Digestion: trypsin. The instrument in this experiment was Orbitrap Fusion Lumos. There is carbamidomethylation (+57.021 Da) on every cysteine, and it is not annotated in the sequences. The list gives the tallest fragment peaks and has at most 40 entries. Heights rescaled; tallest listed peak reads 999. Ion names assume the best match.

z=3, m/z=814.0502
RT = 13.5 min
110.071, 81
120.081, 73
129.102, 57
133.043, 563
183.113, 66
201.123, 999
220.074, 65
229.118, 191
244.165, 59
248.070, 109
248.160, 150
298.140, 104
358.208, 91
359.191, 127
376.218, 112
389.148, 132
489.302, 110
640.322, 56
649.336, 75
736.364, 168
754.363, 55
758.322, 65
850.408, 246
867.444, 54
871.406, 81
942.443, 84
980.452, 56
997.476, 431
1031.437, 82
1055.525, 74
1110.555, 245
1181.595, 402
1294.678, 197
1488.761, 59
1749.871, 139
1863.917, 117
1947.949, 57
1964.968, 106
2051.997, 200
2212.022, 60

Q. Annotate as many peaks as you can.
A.
y2 248.160
y3 376.218
y4 489.302
y5 649.336
y6 736.364
y7 850.408
y8 997.476
y9 1110.555
y10 1181.595
y11 1294.678
y13 1488.761
y16 1749.871
y17 1863.917
y18 1964.968
y19 2051.997
y20 2212.022
b2 229.118
b3 389.148
y1-18 129.102
y3-18 358.208
y3-17 359.191
y8-17 980.452
y18-17 1947.949
a2 201.123
internal CS-28 220.074
internal CS 248.070
Imm-H 110.071
Imm-F 120.081
Imm-C(cam) 133.043

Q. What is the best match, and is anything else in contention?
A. DLCSTNGGFGHLAIFNSCLQTK
Confidence: high, 99%

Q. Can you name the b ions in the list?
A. b2 and b3.

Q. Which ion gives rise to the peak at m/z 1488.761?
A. m/z 1488.761 is labelled y13, which refers to the last 13 residues (GHLAIFNSCLQTK), charge 1+.

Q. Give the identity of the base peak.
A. The identity of the m/z 201.123 peak is a2: the first 2 residues (DL), charge 1+, minus CO.